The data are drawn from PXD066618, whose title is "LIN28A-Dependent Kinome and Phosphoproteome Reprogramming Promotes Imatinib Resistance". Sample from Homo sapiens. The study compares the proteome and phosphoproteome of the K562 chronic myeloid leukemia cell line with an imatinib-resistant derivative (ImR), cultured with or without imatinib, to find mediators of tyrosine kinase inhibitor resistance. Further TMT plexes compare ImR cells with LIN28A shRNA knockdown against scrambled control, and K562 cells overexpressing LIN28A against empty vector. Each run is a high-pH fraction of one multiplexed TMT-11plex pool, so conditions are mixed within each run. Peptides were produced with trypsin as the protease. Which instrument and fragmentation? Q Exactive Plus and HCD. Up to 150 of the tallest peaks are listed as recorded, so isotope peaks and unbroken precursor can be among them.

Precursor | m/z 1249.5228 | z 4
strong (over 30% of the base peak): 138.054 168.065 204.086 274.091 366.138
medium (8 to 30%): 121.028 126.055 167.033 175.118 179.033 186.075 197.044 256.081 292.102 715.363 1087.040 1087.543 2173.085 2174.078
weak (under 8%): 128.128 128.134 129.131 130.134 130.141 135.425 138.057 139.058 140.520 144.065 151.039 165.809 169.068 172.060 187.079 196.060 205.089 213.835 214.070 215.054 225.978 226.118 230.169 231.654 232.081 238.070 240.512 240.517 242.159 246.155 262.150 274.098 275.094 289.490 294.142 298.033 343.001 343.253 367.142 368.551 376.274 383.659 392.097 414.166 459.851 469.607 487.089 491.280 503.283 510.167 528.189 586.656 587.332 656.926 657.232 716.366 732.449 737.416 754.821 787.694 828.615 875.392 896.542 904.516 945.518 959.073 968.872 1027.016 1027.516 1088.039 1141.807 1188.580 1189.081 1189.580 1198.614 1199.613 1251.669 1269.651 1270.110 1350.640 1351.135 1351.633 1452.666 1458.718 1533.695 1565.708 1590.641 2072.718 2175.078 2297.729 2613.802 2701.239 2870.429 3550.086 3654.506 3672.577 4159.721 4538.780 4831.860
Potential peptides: {"[TMT6plex]-LC[Carbamidomethyl]PDC[Carbamidomethyl]PLLAPLN[Glycan:HexNAc5Hex7NeuAc3]DSR at M+2": "fairly high, 90%"}
PTMs: a TMT 6/10/11-plex tag on the N-terminus, carbamidomethylation on C2, carbamidomethylation on C5 and an N-glycan of composition HexNAc5Hex7NeuAc3 on N12
Elemental formula: C196[13C]4H327N30[15N]O110S2
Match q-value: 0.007
Organism: Bos taurus
Peak assignments: reporter ion 128.128 | reporter ion 128.134 | reporter ion 129.131 | reporter ion 130.134 | reporter ion 130.141 | HexNAc fragment 138.054 | HexNAc fragment isotope 139.058 | HexNAc fragment 144.065 | HexNAc-2H2O 168.065 | HexNAc-2H2O isotope 169.068 | y1 175.118 | HexNAc-H2O 186.075 | HexNAc-H2O isotope 187.079 | HexNAc 204.086 | HexNAc isotope 205.089 | whole tag 230.169 | y2 262.150 | NeuAc-H2O 274.091 | NeuAc-H2O isotope 275.094 | NeuAc 292.102 | y5-NH3(2+) 294.142 | b1 343.253 | HexHexNAc 366.138 | HexHexNAc isotope 367.142 | b2 503.283 | Hex2HexNAc 528.189 | HexHexNAcNeuAc 657.232 | b4 715.363 | b4 isotope 716.366 | b5 875.392 | Y1(2+) 1087.040 | Y1(2+) isotope 1087.543 | Y1(2+) 2nd isotope 1088.039 | Y2(2+) 1188.580 | Y2(2+) isotope 1189.081 | Y2(2+) 2nd isotope 1189.580 | b8 1198.614 | b8 isotope 1199.613 | b9 1269.651 | Y4(2+) 1350.640 | Y4(2+) isotope 1351.135 | Y4(2+) 2nd isotope 1351.633 | Y1 2173.085 | Y1 isotope 2174.078 | Y1 2nd isotope 2175.078